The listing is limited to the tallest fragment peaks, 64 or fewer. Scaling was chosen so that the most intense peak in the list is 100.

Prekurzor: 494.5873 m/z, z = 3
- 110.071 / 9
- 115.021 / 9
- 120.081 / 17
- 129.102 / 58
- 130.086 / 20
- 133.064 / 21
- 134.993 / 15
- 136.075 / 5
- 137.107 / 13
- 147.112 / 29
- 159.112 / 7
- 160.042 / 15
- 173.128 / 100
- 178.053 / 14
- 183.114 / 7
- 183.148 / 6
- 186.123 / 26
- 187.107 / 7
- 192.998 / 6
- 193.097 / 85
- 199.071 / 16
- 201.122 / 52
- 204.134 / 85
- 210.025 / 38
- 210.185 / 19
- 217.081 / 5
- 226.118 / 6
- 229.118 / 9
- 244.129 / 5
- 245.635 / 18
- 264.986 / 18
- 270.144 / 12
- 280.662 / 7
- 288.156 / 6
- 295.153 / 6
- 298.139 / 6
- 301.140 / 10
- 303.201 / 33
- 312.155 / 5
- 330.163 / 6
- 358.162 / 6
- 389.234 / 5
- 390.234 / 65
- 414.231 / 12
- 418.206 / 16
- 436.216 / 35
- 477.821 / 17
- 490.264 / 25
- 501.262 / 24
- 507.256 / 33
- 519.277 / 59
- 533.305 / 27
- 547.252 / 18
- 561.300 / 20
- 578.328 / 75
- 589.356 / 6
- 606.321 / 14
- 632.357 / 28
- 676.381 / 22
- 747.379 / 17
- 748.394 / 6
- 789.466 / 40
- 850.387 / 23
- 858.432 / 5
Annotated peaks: y2 at 204.134 | a6 at 578.328 | y4 at 390.234 | y5 at 519.277 | y1-H2O at 129.102 | b4 at 436.216 | b5 at 507.256 | y3 at 303.201 | y1 at 147.112 | y6 at 632.357 | y2-H2O at 186.123 | y5-H2O at 501.262 | b8 at 850.387 | y1-NH3 at 130.086 | y7 at 747.379 | b4-H2O at 418.206 | b6 at 606.321 | y2-NH3 at 187.107 | b6-NH3^2 at 295.153 | internal-LES at 330.163 | internal-EDL at 358.162 | internal-SVG-H2O at 226.118 | internal-LES-H2O at 312.155 | internal-SVG at 244.129
Putative peptide: LGKDAVEDLESVGK with a sodium ion in place of a proton (+21.982 Da); the site is not settled, probability 0.90
Protein match: Dermcidin (DCD, P81605)
Protein positions: 83-96
Organism: Homo sapiens
Neutral mass: 1480.740 Da

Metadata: Taxon: Homo sapiens. The sample: material: eccrine sweat; clinical group: healthy. The proteins underwent trypsin digestion. Spectra from Q Exactive Plus. Fragment peaks have been charge-reduced to 1+ wherever their charge could be determined.